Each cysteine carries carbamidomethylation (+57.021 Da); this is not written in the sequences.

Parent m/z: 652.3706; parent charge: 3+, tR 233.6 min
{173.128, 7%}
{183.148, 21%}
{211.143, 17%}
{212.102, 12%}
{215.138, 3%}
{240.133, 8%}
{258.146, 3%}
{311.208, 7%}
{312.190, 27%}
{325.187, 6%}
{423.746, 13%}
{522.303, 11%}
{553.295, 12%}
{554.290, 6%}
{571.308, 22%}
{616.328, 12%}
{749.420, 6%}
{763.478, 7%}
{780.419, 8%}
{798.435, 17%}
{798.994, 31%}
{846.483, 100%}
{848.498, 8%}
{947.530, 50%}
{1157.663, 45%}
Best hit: QTLLDVQPLTPNLFSLR - 0.90
Mods: none
Formula: C89H147N23O26
Monoisotopic mass: 1954.0888 Da
Precursor error: +0.6 ppm
Backbone bonds with an ion: 5 of 16
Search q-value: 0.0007
Protein match: ferredoxin--NADP(+) reductase (fpr-II, Q88E22)
Location: 11-27
Protein's organism: Pseudomonas putida
Observed mass: 1954.090 Da
Order taken from the database: Q1-D5, V6-Q7, P8-L9, P11-L13, F14-R17
Interpreted peaks:
- y7, 846.483
- y8, 947.530
- y10, 1157.663
- internal PLT, 312.190
- b5, 571.308
- internal PL-CO, 183.148
- internal PL, 211.143
- b7, 798.435
- y7++, 423.746
- b2-H2O, 212.102
- b5-H2O, 553.295
- y4, 522.303
- b7-H2O, 780.419
- b3-H2O, 325.187
- internal TL, 215.138

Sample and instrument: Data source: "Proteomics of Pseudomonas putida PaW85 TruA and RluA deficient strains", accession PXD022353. The analysed material came from Pseudomonas putida KT2440. Experimental condition: strain: PaW85 (KT2440 isogenic); material: whole cells; genotype: wild type; medium: M9 glucose + casamino acids; time: mid-log phase. The proteins underwent trypsin digestion. The mass spectrometer used for acquisition was LTQ Orbitrap XL.